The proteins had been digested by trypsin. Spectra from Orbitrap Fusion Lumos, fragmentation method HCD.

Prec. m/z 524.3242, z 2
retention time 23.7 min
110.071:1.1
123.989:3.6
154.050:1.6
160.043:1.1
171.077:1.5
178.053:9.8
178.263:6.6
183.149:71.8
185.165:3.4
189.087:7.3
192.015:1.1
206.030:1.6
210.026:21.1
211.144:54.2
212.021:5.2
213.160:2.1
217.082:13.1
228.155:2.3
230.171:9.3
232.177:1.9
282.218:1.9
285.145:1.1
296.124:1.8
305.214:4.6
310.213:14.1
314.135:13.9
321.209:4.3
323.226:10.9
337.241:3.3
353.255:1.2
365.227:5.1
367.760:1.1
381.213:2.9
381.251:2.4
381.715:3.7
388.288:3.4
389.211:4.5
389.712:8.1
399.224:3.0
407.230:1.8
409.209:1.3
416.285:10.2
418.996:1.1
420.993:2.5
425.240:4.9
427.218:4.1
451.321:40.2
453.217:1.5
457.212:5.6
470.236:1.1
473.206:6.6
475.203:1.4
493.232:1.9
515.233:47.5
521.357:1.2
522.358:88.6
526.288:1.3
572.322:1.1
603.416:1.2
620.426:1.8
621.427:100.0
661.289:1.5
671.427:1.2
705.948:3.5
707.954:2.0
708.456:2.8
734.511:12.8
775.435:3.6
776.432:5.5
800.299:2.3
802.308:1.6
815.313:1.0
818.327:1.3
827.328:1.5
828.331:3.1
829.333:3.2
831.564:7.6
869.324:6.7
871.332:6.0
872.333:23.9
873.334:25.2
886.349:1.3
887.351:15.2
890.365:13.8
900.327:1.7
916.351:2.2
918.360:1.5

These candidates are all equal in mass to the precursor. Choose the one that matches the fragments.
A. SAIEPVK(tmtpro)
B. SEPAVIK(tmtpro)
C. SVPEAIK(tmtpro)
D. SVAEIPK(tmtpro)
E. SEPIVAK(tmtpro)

Option E.

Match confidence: 95%
Annotated peaks: 189.087 (a2), 217.082 (b2), 296.124 (b3-H2O), 305.214 (whole tag), 310.213 (int. PIV), 314.135 (b3), 367.760 (y4++), 381.251 (int. PIVA), 399.224 (a4), 409.209 (b4-H2O), 416.285 (y5++), 427.218 (b4), 451.321 (y1), 522.358 (y2), 526.288 (b5), 603.416 (y3-H2O), 621.427 (y3), 734.511 (y4), 831.564 (y5)